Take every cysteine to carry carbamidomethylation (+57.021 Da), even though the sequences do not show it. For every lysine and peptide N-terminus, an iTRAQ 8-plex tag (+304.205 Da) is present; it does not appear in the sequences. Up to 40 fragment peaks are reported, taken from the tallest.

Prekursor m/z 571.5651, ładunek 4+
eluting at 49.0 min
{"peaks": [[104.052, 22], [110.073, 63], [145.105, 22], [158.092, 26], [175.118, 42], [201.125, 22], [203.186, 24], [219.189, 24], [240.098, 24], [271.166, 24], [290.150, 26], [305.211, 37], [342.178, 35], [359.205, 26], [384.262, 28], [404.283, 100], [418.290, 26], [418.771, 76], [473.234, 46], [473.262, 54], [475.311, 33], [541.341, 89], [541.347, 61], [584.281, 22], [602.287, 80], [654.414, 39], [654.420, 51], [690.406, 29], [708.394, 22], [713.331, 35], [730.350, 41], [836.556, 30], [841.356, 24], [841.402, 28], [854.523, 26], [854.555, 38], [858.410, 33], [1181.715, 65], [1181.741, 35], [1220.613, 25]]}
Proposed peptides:
1. VHLLSLVDLMQQEGGPSR | 99%
Mods: only the fixed ones; Chemical formula: C92[13C]7H167N28[15N]O30S; Theoretical neutral mass: 2282.2360 Da; Matched intensity: 60%; Bond coverage: 11 of 17; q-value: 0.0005; Protein: von Willebrand factor (VWF, A0ABI7ZWC1); Residues: 1823-1840; Neutral mass: 2282.231 Da; Stretches of unproven order: L6-D8, L9-M10, E13-G15, P16-S17
Marked peaks: 104.052 is immonium M, 110.073 is immonium H, 158.092 is y1-NH3, 175.118 is y1, 201.125 is internal LS, 342.178 is y3-NH3, 359.205 is y3, 384.262 is b4++, 404.283 is b1, 418.771 is b5-H2O++, 475.311 is b6-H2O++, 541.341 is b2, 584.281 is y6-H2O, 602.287 is y6, 654.420 is b3, 713.331 is y7-NH3, 730.350 is y7, 854.555 is b5, 858.410 is y8, 1181.715 is b8

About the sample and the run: This one is from Felis catus. The sample: time: 7 days post-infection. The proteins had been digested by trypsin. MS used: TripleTOF 5600.